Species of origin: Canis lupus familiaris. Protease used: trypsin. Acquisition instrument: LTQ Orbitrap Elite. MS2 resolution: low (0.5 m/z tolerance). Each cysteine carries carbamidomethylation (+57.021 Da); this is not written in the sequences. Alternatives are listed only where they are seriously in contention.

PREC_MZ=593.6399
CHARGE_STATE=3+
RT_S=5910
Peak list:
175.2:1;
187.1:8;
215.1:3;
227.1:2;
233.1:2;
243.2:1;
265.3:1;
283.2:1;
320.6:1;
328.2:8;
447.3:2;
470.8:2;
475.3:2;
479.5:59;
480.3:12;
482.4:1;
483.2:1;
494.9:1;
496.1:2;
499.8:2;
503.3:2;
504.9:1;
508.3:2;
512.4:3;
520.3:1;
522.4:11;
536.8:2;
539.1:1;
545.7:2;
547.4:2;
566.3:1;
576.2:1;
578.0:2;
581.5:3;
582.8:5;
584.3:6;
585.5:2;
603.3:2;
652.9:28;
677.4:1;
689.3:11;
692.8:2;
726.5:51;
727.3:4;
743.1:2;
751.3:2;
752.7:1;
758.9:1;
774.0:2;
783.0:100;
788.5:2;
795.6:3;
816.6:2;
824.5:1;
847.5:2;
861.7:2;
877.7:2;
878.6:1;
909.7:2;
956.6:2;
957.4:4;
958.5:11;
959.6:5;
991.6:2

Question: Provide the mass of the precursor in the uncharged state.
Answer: Computed: 1777.898 Da. Method: (m/z − 1.00728) × 3.

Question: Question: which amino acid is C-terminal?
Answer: It is lysine (K).

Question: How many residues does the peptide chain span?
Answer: 15 amino acid residues.

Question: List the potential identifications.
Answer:
1. DVLFLKDCVGQEVEK [0.99]

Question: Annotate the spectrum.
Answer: 187.1 (a2); 215.1 (b2); 328.2 (b3); 475.3 (b4); 522.4 (y13 3+); 652.9 (y11 2+); 689.3 (y6); 726.5 (y12 2+); 783.0 (y13 2+)

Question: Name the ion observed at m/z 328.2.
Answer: m/z: 328.2 | Ion: b3 | Description: the first 3 residues (DVL), charge 1+

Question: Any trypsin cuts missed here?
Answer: 1 (after K6).

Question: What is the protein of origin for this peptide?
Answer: Phosphoglycerate kinase (PGK1, A0A8C0Z0D9), residues 92 to 106.

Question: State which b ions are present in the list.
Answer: b2, b3 and b4.